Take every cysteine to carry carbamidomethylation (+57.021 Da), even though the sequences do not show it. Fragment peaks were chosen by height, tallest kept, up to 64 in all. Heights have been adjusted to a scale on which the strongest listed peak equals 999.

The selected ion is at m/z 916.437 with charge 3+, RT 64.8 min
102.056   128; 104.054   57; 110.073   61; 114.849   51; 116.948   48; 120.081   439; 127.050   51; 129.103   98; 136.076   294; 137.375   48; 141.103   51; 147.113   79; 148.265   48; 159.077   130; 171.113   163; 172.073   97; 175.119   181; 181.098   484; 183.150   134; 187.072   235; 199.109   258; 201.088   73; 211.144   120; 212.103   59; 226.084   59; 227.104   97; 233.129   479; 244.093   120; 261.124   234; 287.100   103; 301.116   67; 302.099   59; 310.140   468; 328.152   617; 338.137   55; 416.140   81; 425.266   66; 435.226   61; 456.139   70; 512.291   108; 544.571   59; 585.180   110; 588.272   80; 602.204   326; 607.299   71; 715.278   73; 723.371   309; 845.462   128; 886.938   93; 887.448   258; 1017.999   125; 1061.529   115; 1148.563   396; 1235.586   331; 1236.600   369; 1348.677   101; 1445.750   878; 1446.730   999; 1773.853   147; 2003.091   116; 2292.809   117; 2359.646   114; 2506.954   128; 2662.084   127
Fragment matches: 175.119 is y1+, 425.266 is y3+, 512.291 is y4+, 845.462 is y7+, 1061.529 is y9+, 1148.563 is y10+, 1235.586 is y11+, 1348.677 is y12+, 1445.750 is y13+, 723.371 is y13++, 886.938 is y16++, 187.072 is b2+, 302.099 is b3+, 602.204 is b6+, 715.278 is b7+, 456.139 is b5-NH3+, 585.180 is b6-NH3+, 159.077 is a2+, 244.093 is int. ADG, 287.100 is int. DGN, 301.116 is int. GNE, 310.140 is int. PTE-H2O, 328.152 is int. PTE, 416.140 is int. DGNE, 102.056 is imm(E), 110.073 is imm(H), 120.081 is imm(F), 136.076 is imm(Y), 1236.600 is y11+ 13C
Best candidate: DADGNEIPYPTEPLSSSESFVSHLR, very high
Mods: none
Formula: C119H179N31O44
Theoretical neutral mass: 2746.2722 Da
Matched intensity: 55%
Backbone bonds with an ion: 14 of 24
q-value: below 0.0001
Precursor neutral mass: 2746.289 Da

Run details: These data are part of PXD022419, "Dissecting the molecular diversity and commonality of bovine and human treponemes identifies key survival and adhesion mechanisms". Sample details: material: cell pellet. Proteolysis was carried out with trypsin. Mass spectrometer used: Q Exactive.